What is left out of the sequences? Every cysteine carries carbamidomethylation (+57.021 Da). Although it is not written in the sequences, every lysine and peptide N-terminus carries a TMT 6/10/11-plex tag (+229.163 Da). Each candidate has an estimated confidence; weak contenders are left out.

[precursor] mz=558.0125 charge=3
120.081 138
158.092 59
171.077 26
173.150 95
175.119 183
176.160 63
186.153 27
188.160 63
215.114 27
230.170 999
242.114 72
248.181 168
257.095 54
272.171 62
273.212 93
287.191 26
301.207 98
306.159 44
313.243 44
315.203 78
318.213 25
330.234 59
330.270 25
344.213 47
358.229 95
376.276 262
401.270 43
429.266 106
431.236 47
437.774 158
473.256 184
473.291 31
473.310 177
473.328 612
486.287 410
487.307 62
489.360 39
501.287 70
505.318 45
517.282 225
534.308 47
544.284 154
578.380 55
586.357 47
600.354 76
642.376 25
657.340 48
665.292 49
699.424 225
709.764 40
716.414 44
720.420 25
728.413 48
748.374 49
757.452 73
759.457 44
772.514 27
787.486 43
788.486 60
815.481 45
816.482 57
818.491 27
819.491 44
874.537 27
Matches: {"ATDKVPEPK": "firm"}
PTMs: only the fixed ones
Calculated monoisotopic mass: 1671.0176 Da
Precursor error: -1.1 ppm
Intensity explained: 44%
Bond coverage: 6 of 8
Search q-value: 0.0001
Protein match: Protein PRRC2C (Prrc2c, Q3TLH4)
Position in protein: 2028-2036
Residues whose order the peaks leave open: T2-D3, P6-E7
Peak assignments: {"y1+": 376.276, "y2+": 473.328, "y4+": 699.424, "y6++": 578.380, "b1+": 301.207, "b3+": 517.282, "b4+": 874.537, "b4++": 437.774, "b5++": 487.307, "b7++": 600.354, "a1+": 273.212, "intact tag": 230.170}

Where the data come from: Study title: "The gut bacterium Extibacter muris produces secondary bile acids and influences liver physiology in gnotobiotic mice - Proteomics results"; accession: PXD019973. The sample originates from Mus musculus. Sample conditions: material: liver. Enzymatic digestion was performed using trypsin. Spectra from Q Exactive HF.